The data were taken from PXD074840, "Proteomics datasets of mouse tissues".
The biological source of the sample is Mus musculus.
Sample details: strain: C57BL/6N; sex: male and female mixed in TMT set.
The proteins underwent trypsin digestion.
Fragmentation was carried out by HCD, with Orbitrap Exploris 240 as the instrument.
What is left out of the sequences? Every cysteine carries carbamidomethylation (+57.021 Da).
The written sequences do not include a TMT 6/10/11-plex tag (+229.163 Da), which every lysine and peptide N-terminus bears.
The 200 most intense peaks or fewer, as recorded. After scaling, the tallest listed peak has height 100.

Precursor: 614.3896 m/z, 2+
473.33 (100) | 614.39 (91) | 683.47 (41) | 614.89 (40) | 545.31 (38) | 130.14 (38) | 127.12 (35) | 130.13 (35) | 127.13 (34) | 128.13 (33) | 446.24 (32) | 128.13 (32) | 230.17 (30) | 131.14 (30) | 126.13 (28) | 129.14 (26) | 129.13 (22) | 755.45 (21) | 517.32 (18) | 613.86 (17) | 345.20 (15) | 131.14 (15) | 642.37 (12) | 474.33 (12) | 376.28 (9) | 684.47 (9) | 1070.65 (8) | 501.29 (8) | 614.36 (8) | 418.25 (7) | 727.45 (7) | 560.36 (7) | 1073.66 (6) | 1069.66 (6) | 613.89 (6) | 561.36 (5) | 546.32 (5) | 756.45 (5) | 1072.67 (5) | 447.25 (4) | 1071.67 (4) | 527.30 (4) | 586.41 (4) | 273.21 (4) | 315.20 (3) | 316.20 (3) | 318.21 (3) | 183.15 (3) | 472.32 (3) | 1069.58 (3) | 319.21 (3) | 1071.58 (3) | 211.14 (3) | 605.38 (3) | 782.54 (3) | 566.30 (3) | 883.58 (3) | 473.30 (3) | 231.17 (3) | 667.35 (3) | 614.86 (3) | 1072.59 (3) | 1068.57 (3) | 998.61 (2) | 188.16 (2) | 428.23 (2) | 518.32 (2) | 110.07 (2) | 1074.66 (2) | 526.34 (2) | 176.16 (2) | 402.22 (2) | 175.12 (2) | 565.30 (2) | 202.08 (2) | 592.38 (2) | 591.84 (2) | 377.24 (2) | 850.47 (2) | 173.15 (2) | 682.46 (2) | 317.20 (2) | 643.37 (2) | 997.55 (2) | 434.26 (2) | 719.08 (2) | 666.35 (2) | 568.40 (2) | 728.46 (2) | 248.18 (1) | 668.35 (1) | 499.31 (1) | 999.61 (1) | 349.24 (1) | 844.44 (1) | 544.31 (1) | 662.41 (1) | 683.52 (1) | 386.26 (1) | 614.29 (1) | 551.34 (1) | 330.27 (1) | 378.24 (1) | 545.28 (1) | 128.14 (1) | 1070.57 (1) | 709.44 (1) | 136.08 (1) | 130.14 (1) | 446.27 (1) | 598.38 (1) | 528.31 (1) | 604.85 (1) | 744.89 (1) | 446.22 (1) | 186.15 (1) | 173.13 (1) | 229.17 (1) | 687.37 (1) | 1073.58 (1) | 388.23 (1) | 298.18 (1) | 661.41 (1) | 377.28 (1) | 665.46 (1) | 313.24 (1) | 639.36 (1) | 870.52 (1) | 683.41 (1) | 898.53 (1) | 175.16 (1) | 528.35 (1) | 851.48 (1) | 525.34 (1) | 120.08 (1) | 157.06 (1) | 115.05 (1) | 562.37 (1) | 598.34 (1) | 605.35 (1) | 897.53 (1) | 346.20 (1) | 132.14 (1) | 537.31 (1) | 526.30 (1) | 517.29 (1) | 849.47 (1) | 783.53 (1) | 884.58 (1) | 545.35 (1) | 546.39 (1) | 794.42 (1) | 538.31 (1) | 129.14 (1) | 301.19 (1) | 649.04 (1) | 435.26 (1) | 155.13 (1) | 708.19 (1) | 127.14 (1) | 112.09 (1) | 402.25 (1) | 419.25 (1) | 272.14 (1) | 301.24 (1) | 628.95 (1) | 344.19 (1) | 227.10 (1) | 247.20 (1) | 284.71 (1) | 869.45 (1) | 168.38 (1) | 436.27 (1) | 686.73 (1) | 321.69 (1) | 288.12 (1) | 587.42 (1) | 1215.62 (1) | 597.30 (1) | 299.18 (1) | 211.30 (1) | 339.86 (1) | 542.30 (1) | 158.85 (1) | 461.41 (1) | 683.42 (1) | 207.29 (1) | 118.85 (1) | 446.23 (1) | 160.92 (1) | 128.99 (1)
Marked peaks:
126.13 → reporter
127.12 → reporter
127.13 → reporter
127.14 → reporter
128.13 → reporter
128.13 → reporter
128.14 → reporter
129.13 → reporter
129.14 → reporter
129.14 → reporter
130.13 → reporter
130.14 → reporter
130.14 → reporter
131.14 → reporter
131.14 → reporter
132.14 → reporter isotope
183.15 → int. PI-28
211.14 → int. PI
230.17 → whole tag
231.17 → whole tag isotope
298.18 → int. TVP
345.20 → b1
346.20 → b1 isotope
376.28 → y1
377.28 → y1 isotope
418.25 → a2
419.25 → a2 isotope
428.23 → b2-18
446.24 → b2
447.25 → b2 isotope
473.33 → y2
474.33 → y2 isotope
517.32 → a3
518.32 → a3 isotope
527.30 → b3-18
528.31 → b3-18 isotope
545.31 → b3
546.32 → b3 isotope
568.40 → y3-18
586.41 → y3
587.42 → y3 isotope
605.38 → p-18^2
614.39 → p^2
614.89 → p^2 isotope
642.37 → b4
643.37 → b4 isotope
665.46 → y4-18
683.47 → y4
684.47 → y4 isotope
727.45 → a5
728.46 → a5 isotope
755.45 → b5
756.45 → b5 isotope
782.54 → y5
783.53 → y5 isotope
883.58 → y6
884.58 → y6 isotope
Peptide: DTVPIPK
Certainty: 99%
Modified residues: only the fixed ones; Elemental formula: C51[13C]8H100N10[15N]2O15; Calculated monoisotopic mass: 1226.7640 Da; Error: +0.5 ppm; Share of listed intensity explained: 79%; Observed mass: 1226.765 Da; Order not fixed by the main ion series: none
Looks chimeric with: FGMTPSK, charge 2, m/z 613.35; its peaks: b2 434.26, y3 560.36, b3 565.30, y4 661.41, b4 666.35, y6 849.47